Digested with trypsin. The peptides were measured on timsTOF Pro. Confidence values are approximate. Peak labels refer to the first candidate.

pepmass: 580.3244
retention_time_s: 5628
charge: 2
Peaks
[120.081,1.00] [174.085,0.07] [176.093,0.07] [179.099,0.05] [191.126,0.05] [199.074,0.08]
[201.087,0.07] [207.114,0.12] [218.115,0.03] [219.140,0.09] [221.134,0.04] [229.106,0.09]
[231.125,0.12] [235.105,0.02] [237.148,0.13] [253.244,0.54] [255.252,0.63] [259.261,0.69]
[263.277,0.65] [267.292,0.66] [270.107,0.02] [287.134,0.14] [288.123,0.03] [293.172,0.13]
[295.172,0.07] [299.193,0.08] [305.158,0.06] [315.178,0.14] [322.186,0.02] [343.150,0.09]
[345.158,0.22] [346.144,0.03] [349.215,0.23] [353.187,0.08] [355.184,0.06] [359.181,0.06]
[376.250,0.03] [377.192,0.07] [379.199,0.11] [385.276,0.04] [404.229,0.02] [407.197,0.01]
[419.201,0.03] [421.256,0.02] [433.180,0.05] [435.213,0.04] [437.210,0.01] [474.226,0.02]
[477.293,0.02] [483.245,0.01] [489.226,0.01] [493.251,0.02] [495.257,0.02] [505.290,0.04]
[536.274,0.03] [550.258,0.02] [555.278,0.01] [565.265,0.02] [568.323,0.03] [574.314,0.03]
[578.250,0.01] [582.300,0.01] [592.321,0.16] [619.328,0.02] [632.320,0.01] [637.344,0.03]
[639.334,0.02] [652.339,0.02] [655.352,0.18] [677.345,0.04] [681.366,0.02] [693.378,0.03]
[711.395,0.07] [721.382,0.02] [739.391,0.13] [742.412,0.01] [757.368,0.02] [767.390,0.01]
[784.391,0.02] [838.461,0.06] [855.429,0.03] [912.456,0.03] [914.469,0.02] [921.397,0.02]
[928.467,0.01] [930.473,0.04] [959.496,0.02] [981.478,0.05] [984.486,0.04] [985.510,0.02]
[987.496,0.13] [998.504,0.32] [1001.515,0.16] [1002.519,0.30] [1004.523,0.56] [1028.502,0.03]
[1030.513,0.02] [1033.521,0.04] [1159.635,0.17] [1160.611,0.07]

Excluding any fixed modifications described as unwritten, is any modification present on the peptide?
Yes. Mods: a TMTpro tag on the N-terminus.

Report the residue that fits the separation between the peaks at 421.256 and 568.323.
Measured gap 147.067 versus residue mass 147.068: a match to phenylalanine (F).

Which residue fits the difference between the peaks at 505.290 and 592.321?
Gap of 87.031 observed, consistent with residue mass 87.032 for serine (S).

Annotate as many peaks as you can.
y2+ at 322.186, y3+ at 421.256, y4+ at 568.323, y5+ at 655.352, y6+ at 784.391, b1+ at 376.250, b2+ at 505.290, b3+ at 592.321, b4+ at 739.391, b5+ at 838.461, y2-NH3+ at 305.158, y3-NH3+ at 404.229, y5-H2O+ at 637.344, b3-H2O+ at 574.314, b4-H2O+ at 721.382, a2+ at 477.293, a4+ at 711.395, precursor+ at 1159.635, imm(F) at 120.081

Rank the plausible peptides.
(tmtpro)-AESFVFR
Estimated confidence: high

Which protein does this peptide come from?
S-methyl-5'-thioadenosine phosphorylase (MTAP, G3I0I7), residues 168 to 174 (other genes whose proteins hold it: 1).

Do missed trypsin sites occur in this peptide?
There are none.

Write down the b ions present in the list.
b1, b2, b3, b4 and b5.

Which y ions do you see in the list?
y2, y3, y4, y5 and y6.